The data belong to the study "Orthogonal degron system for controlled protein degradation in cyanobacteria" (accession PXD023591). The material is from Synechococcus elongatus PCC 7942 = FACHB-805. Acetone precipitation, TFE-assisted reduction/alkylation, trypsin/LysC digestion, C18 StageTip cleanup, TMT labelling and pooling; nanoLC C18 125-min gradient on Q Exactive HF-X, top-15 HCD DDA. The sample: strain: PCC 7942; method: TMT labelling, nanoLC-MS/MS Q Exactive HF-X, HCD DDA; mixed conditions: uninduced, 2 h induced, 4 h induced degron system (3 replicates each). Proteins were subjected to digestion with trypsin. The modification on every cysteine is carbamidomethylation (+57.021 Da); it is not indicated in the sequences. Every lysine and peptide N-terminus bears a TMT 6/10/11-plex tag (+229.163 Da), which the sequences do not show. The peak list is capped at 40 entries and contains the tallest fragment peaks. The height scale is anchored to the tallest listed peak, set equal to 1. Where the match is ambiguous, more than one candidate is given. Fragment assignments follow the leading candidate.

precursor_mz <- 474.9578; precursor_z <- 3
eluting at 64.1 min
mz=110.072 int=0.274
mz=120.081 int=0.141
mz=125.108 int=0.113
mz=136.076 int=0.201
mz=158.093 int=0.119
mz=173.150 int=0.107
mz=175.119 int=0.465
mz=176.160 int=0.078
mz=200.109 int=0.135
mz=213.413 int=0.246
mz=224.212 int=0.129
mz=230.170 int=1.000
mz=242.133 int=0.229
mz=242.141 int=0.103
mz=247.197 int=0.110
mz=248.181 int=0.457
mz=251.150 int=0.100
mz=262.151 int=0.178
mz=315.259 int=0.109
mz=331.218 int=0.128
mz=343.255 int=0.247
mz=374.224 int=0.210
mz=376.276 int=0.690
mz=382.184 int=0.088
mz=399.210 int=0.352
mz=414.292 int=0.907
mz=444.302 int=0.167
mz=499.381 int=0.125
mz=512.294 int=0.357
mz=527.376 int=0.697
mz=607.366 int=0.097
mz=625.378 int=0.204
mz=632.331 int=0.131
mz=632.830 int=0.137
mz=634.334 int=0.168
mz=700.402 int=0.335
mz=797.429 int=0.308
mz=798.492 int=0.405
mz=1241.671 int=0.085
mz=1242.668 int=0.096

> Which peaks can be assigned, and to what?
175.119: y1; 262.151: y2; 399.210: y3; 200.109: y3^2; 512.294: y4; 625.378: y5; 797.429: y7; 343.255: b1; 414.292: b2; 527.376: b3; 798.492: b6; 158.093: y1-NH3; 382.184: y3-NH3; 607.366: y5-H2O; 315.259: a1; 499.381: a3; 251.150: int(LH); 110.072: H immonium; 230.170: intact tag

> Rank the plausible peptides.
1. IAIVGDILHSR - 99%

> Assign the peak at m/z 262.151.
Peak m/z 262.151 -> y2: the last 2 residues (SR), charge 1+.

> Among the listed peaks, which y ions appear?
y1, y2, y3, y4, y5 and y7.

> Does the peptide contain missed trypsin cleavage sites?
Zero missed sites.